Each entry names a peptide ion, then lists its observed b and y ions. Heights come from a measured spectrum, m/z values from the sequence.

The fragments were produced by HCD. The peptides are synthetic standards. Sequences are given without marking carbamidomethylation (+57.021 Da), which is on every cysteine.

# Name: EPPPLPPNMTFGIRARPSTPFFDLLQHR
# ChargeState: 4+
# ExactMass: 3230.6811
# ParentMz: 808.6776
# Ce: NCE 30
#mass/charge	relative abundance	Ion
175.119	1908	y_1
227.103	1035	b_2
324.155	267	b_3
666.405	1074	y_5
680.854	189	y_11²⁺
687.363	203	b_19³⁺
728.398	267	b_7
729.380	251	y_12²⁺
807.431	323	y_13²⁺
809.924	1515	b_15²⁺
835.438	410	y_21³⁺
842.441	240	b_8
867.788	1465	y_22³⁺
900.139	9999	y_23³⁺
936.501	399	b_17²⁺
937.834	840	y_24³⁺
970.185	3122	y_25³⁺
973.481	380	b_9
1002.536	3398	y_26³⁺
1172.621	329	y_9
1195.631	293	y_20²⁺
1349.705	269	y_23²⁺
1457.754	231	y_12

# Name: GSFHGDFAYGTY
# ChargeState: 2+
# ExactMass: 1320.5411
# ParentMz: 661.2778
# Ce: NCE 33
#mass/charge	relative abundance	Ion
182.081	9433	y_1
283.129	4350	y_2
340.150	707	y_3
410.175	257	b_8²⁺
429.188	2171	b_4
486.210	1063	b_5
491.706	154	b_9²⁺
503.214	360	y_4
520.217	177	b_10²⁺
570.741	150	b_11²⁺
601.237	2627	b_6
721.319	403	y_6
748.305	4152	b_7
819.342	9999	b_8
982.405	3952	b_9
1039.427	3974	b_10
1140.474	1048	b_11

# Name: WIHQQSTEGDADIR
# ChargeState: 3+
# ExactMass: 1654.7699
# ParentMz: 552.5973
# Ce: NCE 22
#mass/charge	relative abundance	Ion
175.119	342	y_1
237.637	84	y_4²⁺
283.148	93	b_4²⁺
288.203	4436	y_2
295.151	288	y_5²⁺
300.171	367	b_2
323.661	478	y_6²⁺
347.177	610	b_5²⁺
388.183	674	y_7²⁺
390.693	1273	b_6²⁺
403.230	1180	y_3
437.230	531	b_3
438.707	1095	y_8²⁺
441.217	1308	b_7²⁺
474.267	1990	y_4
482.223	395	y_9²⁺
505.738	3081	b_8²⁺
534.249	860	b_9²⁺
546.252	228	y_10²⁺
565.288	341	b_4
589.294	1963	y_5
591.762	1609	b_10²⁺
610.281	213	y_11²⁺
627.281	330	b_11²⁺
646.315	9999	y_6
678.811	1132	y_12²⁺
684.794	1545	b_12²⁺
693.347	1142	b_5
735.353	816	y_13²⁺
775.358	4504	y_7
780.379	1083	b_6
876.406	1164	y_8
881.426	855	b_7
963.438	318	y_9
1010.469	438	b_8
1067.490	111	b_9
1182.517	57	b_10

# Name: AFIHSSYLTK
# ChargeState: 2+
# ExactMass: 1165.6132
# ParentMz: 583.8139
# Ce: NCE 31
#mass/charge	relative abundance	Ion
147.113	3308	y_1
219.113	6093	b_2
248.160	4516	y_2
332.197	507	b_3
361.245	950	y_3
418.219	9999	y_7²⁺
469.256	1694	b_4
474.761	4650	y_8²⁺
510.761	200	b_9²⁺
524.308	715	y_4
548.295	1705	y_9²⁺
556.288	1061	b_5
611.340	1916	y_5
643.320	825	b_6
698.372	8827	y_6
806.383	2016	b_7
835.431	9218	y_7
919.467	1638	b_8
948.515	2876	y_8
1020.515	382	b_9
1095.583	131	y_9

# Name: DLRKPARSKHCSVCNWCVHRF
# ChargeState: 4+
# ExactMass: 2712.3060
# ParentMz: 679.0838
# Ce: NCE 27
#mass/charge	relative abundance	Ion
322.187	2563	y_2
359.676	1809	y_5²⁺
450.579	1071	b_11³⁺
452.716	2357	y_6²⁺
459.246	5234	y_3
479.590	1107	b_12³⁺
512.612	3723	b_13³⁺
526.820	1434	b_9²⁺
558.315	5561	y_4
565.956	4211	b_14³⁺
589.753	1355	y_8²⁺
603.970	5639	b_15³⁺
665.997	9999	b_16³⁺
718.345	9101	y_5
719.340	5117	b_17³⁺
752.363	4218	b_18³⁺
768.415	2178	b_13²⁺
904.425	2040	y_6
905.452	6225	b_15²⁺
1128.041	1299	b_18²⁺

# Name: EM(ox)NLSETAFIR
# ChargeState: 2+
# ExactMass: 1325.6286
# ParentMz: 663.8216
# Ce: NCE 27
#mass/charge	relative abundance	Ion
175.119	879	y_1
277.085	1300	b_2
288.203	651	y_2
391.128	978	b_3
435.271	1069	y_3
468.761	32	y_8²⁺
504.212	535	b_4
506.309	1047	y_4
591.244	75	b_5
599.300	119	y_10²⁺
607.356	2235	y_5
720.287	38	b_6
736.399	2563	y_6
823.431	9999	y_7
936.515	1343	y_8
1050.558	2998	y_9

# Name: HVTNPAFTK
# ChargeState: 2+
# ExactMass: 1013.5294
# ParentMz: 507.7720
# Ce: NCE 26
#mass/charge	relative abundance	Ion
147.113	1112	y_1
237.135	7455	b_2
248.160	2357	y_2
275.143	553	b_5²⁺
310.661	775	b_6²⁺
338.182	359	b_3
384.195	631	b_7²⁺
395.229	1146	y_3
434.719	315	b_8²⁺
452.225	1023	b_4
466.266	65	y_4
563.319	1484	y_5
620.315	1577	b_6
677.362	645	y_6
767.383	1587	b_7
778.409	9999	y_7
868.431	657	b_8
877.478	3379	y_8

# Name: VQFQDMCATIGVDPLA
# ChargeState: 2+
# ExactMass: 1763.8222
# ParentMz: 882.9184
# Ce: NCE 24
#mass/charge	relative abundance	Ion
203.139	630	y_2
228.134	832	b_2
300.192	9999	y_3
375.203	297	b_3
415.219	4751	y_4
503.261	224	b_4
571.309	2282	y_6
618.288	370	b_5
684.393	1482	y_7
749.329	485	b_6
785.440	920	y_8
856.477	331	y_9
909.359	554	b_7
980.396	851	b_8
1016.508	391	y_10
1081.444	823	b_9
1194.528	1265	b_10
1251.550	710	b_11
1350.618	709	b_12
1465.645	550	b_13

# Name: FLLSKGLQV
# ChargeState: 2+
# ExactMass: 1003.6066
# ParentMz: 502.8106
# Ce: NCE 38
#mass/charge	relative abundance	Ion
118.086	3469	y_1
246.145	2624	y_2
261.160	9999	b_2
359.229	539	y_3
374.244	533	b_3
416.250	882	y_4
544.345	7138	y_5
589.371	744	b_5
631.377	7436	y_6
646.392	1435	b_6
744.461	9140	y_7
759.476	554	b_7
857.545	1337	y_8

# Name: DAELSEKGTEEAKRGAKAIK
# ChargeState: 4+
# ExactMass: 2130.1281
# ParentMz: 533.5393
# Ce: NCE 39
#mass/charge	relative abundance	Ion
147.113	9999	y_1
187.071	8110	b_2
260.197	2409	y_2
316.114	2422	b_3
331.234	1193	y_3
471.814	701	y_9²⁺
496.295	1507	y_14³⁺
536.335	745	y_10²⁺
568.320	2317	y_16³⁺
600.857	1230	y_11²⁺
606.014	1363	y_17³⁺
649.029	709	y_18³⁺
651.380	1457	y_12²⁺
679.891	7939	y_13²⁺
743.939	2732	y_14²⁺
808.460	892	y_15²⁺
851.976	1584	y_16²⁺